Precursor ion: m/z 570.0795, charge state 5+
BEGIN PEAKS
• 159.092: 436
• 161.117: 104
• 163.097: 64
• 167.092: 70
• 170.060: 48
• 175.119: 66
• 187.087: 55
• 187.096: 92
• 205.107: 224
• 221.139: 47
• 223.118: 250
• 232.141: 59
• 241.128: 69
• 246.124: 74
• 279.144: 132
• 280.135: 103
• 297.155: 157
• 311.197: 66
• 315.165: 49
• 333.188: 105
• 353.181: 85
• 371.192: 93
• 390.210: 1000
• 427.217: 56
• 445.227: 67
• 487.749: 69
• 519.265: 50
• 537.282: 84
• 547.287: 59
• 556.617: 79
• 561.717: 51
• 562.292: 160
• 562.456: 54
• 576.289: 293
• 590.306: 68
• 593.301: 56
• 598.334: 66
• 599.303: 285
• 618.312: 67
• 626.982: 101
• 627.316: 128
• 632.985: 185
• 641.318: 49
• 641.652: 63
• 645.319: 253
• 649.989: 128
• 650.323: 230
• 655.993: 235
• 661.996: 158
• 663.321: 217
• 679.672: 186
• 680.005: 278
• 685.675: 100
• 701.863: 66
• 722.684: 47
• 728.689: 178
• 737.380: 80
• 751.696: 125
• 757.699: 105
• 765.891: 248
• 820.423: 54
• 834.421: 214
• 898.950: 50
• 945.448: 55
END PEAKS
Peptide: RNNRQAYAVSELAGHQTSAESWGTGR
Probability: 99%
Modifications: none | Elemental formula: C118H184N42O41 | Error: +0.2 ppm | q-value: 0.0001 | Stretches of unproven order: R1-A8, S10-E11
Fragment matches: {"y1 +R": 175.119, "y2 +G": 232.141, "y3 +T": 333.188, "y4 +G": 390.210, "y5 +W": 576.289, "y6 +S": 663.321, "b8(2+)": 487.749, "b9(2+) +V": 537.282, "b11(2+) +SE": 645.319, "b12(2+) +L": 701.863, "b13(2+) +A": 737.380, "b14(2+) +G": 765.891, "b15(2+) +H": 834.421, "b15(3+)": 556.617, "b16(3+) +Q": 599.303, "b17(3+) +T": 632.985, "b18(3+) +S": 661.996, "b19(3+) +A": 685.675, "b20(3+) +E": 728.689, "b21(3+) +S": 757.699, "y4-NH3(2+)": 187.096, "y5-NH3(2+)": 280.135, "int. ELAG": 371.192, "int. RQAY": 519.265, "imm. W": 159.092}

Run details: Organism(s): Drosophila melanogaster. Experimental condition: material: ovary; genotype: transgenic Zucchini-TurboID; treatment: bait: Zucchini-TurboID; extract: streptavidin-enriched biotinylated peptides. The protein sample was treated with trypsin for digestion. Run on Orbitrap Eclipse, fragmented with HCD.